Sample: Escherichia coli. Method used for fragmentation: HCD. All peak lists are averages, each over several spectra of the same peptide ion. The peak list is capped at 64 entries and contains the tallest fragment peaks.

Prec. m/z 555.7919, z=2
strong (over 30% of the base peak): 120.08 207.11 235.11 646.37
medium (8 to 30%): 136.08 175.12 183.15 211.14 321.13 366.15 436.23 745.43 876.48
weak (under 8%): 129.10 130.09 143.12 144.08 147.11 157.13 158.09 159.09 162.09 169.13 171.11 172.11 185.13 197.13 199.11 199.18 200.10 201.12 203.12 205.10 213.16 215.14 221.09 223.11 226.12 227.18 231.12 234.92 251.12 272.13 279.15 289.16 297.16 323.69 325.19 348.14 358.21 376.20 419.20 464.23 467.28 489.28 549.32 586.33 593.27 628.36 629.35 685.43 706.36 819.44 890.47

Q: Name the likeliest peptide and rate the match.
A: SFMVPIFGGR
Estimated confidence: confident

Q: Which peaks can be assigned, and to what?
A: 120.08 imm. F | 158.09 y1-NH3 | 169.13 VP-CO internal | 175.12 y1 | 183.15 PI-CO internal | 197.13 VP internal | 203.12 MV-CO internal | 205.10 FG internal | 207.11 a2 | 211.14 PI internal | 231.12 MV internal | 235.11 b2 | 272.13 y3-NH3 | 289.16 y3 | 323.69 y6++ | 348.14 b3-H2O | 358.21 PIF internal | 366.15 b3 | 419.20 y4-NH3 | 436.23 y4 | 549.32 y5 | 629.35 y6-NH3 | 646.37 y6 | 745.43 y7 | 876.48 y8

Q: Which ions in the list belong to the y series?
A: y1, y3, y4, y5, y6, y7 and y8.